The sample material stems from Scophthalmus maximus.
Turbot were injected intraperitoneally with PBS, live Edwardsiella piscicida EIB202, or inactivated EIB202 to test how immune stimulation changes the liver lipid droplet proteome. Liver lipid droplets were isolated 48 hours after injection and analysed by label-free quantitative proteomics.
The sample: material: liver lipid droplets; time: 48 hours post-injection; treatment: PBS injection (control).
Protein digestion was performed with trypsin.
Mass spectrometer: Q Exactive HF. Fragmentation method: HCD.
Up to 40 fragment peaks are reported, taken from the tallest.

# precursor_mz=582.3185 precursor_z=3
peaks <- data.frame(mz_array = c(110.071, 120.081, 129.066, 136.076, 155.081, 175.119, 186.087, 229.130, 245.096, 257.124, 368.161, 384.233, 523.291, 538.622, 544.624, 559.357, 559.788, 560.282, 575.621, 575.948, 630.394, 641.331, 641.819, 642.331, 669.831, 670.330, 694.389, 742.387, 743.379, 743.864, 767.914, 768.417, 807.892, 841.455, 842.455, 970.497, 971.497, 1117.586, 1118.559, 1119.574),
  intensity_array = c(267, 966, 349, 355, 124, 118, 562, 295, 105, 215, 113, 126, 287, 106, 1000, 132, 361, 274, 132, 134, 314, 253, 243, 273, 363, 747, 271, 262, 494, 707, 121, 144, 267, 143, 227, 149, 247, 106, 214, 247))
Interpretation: IPM[+15.9949]ATVFTTHATLLGR, very likely
Mods: oxidation on M3
Formula: C78H129N21O22S
Calculated monoisotopic mass: 1743.9342 Da
Intensity explained: 29%
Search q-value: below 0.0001
Measured neutral mass: 1743.934 Da
Order not fixed by the main ion series: A4-T9, T12-G15
Annotation: 110.071 = Imm-H, 120.081 = Imm-F, 175.119 = y1, 384.233 = y7^2, 544.624 = y15^3, 559.357 = y5, 630.394 = y6, 694.389 = y13^2, 767.914 = y14^2, 768.417 = y14^2 isotope
Likely also present: GAGAFGYFEVTHDITR, charge 3, m/z 580.95; its peaks: 129.066 = b2, 186.087 = b3, 257.124 = b4, 742.387 = y6, 841.455 = y7, 970.497 = y8